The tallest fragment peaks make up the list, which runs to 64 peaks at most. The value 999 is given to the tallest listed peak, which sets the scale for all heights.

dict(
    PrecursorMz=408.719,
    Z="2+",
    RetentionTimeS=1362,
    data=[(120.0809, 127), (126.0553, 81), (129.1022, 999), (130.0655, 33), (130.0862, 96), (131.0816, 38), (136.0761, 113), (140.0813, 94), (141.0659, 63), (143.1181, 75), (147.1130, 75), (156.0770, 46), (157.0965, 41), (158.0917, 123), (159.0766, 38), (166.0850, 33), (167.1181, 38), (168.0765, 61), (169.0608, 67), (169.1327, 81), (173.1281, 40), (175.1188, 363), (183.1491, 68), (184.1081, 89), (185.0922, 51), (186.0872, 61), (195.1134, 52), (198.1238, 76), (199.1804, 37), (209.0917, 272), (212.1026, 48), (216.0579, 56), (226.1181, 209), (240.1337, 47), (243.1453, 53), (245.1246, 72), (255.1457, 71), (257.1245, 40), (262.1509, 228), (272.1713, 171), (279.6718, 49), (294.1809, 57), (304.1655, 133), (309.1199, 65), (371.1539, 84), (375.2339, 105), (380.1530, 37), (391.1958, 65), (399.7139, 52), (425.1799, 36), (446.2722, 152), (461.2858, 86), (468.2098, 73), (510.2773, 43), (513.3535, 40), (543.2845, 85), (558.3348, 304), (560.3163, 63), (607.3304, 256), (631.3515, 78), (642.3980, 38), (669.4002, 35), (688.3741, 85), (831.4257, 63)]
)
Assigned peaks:
175.1188,y_1
262.1509,y_2
446.2722,y_4
158.0917,a_2
375.2339,y_3
688.3741,y_7
543.2845,y_5-NH3
631.3515,y_6
245.1246,y_2-NH3
169.0608,b_2-NH3
560.3163,y_5
186.0872,b_2
168.0765,b_2-H2O
399.7139,prec-H2O^2
257.1245,b_3
425.1799,b_5-NH3
Likeliest peptide: QGANALSR
Posterior probability: 0.99
Lower-ranked matches: -
Modifications: none
Formula: C32H57N13O12
Backbone bonds with an ion: 7 of 7
Order not shown by the fragments: none

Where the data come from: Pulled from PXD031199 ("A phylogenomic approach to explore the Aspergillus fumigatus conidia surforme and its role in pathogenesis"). Experimental condition: material: conidial surface peptides (trypsin shaving); medium: potato dextrose agar. Proteins were digested with trypsin. Which instrument? Q Exactive HF.